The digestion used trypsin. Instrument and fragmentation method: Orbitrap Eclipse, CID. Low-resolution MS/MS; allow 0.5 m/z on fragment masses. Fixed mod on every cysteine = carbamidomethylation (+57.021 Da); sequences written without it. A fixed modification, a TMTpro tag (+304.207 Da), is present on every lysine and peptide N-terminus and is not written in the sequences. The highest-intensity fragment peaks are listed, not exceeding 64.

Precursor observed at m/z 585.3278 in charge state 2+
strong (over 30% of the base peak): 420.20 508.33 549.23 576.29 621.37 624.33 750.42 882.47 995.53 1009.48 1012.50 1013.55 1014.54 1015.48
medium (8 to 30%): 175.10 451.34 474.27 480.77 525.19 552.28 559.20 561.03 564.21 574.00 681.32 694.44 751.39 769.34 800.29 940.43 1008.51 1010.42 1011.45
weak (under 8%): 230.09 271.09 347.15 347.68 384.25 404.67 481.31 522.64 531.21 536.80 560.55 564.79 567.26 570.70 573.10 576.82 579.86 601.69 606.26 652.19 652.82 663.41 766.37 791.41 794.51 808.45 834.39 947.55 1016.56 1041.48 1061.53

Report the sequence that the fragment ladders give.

For the precursor at m/z 585.3278 in charge state 2+, the neutral mass is 1168.641 Da.

y ions in order from the C-terminus, measured from water plus a proton (19.018):
y1 175.10: +156.08 = R
y ion 564.21: +389.11 = a stretch of undetermined residues
y ion 621.37: +57.16 = G
y ion 750.42: +129.05 = E
Between the last y ion and the whole peptide (MH+): 419.23 = D with the terminal +304.21

b ladder (N-terminus first), start = proton (1.007):
b1 420.20: +419.19 = D with the terminal +304.21
b2 549.23: +129.03 = E
b3 606.26: +57.03 = G
b4 769.34: +163.08 = Y
b5 882.47: +113.13 = L/I
b6 995.53: +113.06 = L/I
From: last b ion; to: whole peptide (MH+ - H2O); difference: 156.11 = R

DEGYLLR is the matched peptide, and its calculated mass is 1168.641 Da. Caveat: nothing in these steps tells L from I.

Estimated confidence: 99%
Assignments:
y1	175.10
y2-NH3	271.09
y3-NH3	384.25
b1	420.20
b2-H2O	531.21
b2	549.23
y4	564.21
prec-H2O(2+)	576.29
b3	606.26
y5	621.37
y6	750.42
b4	769.34
b5	882.47
b6	995.53